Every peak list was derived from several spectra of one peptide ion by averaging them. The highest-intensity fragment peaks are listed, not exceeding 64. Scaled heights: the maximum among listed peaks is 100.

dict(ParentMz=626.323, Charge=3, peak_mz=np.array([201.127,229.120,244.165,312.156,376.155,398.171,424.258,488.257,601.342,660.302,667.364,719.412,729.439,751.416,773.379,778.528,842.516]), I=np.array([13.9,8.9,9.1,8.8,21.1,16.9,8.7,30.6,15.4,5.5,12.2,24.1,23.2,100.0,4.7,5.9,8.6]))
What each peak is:
201.127 a2
229.120 b2
244.165 y2
312.156 b3-64
376.155 b3
398.171 int PAGGD
424.258 y4-64
488.257 y4
601.342 y5
667.364 y12^2+
719.412 y14-64^2+
729.439 y6
751.416 y14^2+
778.528 y7-64
842.516 y7
First choice: DLM[Oxidation]PAGGDYVLKLPM[Oxidation]PK
Probability: 99%
Chemical formula: C84H137N19O25S2
Calculated monoisotopic mass: 1875.9474 Da
Intensity explained: 97%
Bonds covered: 8 of 16

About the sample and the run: The biological material was derived from Zea mays. Fragmentation = CID.